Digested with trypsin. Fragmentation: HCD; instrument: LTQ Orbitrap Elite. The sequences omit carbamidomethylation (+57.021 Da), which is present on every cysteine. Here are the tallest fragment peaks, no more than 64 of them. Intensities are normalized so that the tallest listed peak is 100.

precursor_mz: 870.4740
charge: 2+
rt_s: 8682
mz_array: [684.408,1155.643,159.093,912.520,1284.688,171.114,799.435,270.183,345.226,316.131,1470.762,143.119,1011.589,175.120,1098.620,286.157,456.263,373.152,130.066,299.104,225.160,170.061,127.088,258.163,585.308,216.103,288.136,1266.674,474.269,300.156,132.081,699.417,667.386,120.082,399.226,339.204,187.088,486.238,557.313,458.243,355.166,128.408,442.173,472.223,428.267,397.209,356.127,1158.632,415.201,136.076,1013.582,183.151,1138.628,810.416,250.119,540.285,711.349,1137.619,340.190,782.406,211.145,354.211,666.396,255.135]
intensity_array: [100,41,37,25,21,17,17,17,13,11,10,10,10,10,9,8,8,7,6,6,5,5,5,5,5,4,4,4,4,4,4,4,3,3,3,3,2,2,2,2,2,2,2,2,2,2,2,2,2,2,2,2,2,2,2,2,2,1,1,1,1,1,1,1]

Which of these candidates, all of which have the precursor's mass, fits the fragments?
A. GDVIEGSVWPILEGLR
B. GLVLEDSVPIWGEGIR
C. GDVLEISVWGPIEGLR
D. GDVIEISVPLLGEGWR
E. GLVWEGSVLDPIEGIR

GLVWEGSVLDPIEGIR (E). Ion matches (b and y): 4 for A, 8 for B, 6 for C, 2 for D and 16 for E.

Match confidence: high
Ions assigned: a2 = 143.12 | imm. W = 159.09 | b2 = 171.11 | y1 = 175.12 | internal PI-CO = 183.15 | internal PI = 211.15 | internal VW-CO = 258.16 | b3 = 270.18 | internal VW = 286.16 | internal WE-CO = 288.14 | internal IEG = 300.16 | internal WE = 316.13 | internal PIE = 340.19 | y3 = 345.23 | internal WEG = 373.15 | internal PIEG = 397.21 | internal VWE = 415.20 | a4 = 428.27 | b4 = 456.26 | internal VWEG = 472.22 | y4 = 474.27 | a5 = 557.31 | b5 = 585.31 | y6-H2O = 666.40 | y6-NH3 = 667.39 | y6 = 684.41 | b7-H2O = 711.35 | y7-NH3 = 782.41 | y7 = 799.44 | b8-H2O = 810.42 | y8 = 912.52 | y9 = 1011.59 | y10 = 1098.62 | y11 = 1155.64 | b12 = 1266.67 | y12 = 1284.69 | y13 = 1470.76